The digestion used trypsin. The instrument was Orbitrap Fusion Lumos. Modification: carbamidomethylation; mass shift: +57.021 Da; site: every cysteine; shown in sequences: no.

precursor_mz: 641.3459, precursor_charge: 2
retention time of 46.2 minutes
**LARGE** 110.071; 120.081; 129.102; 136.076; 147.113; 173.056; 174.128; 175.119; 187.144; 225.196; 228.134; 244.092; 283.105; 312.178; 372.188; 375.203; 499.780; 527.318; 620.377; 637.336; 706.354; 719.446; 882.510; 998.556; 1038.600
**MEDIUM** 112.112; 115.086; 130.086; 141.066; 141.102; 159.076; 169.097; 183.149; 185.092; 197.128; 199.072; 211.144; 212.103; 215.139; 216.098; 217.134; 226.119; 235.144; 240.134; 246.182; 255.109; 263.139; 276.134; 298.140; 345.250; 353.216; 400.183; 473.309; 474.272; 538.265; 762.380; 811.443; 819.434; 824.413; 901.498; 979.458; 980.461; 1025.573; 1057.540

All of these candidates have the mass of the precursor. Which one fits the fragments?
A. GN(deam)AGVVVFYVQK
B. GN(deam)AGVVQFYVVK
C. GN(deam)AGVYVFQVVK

C

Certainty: very strong
Fragment ions: y1 at 147.11; y2 at 246.18; y3 at 345.25; y4 at 473.31; y5 at 620.38; y6 at 719.45; y7 at 882.51; y9 at 1038.60; b2 at 173.06; b3 at 244.09; b5 at 400.18; y1-H2O at 129.10; y1-NH3 at 130.09; b4-H2O at 283.11; a3 at 216.10; a5 at 372.19; int. AGV at 228.13; int. VFQ at 375.20; int. VFQV at 474.27; int. YVFQ at 538.27; imm F at 120.08; imm Y at 136.08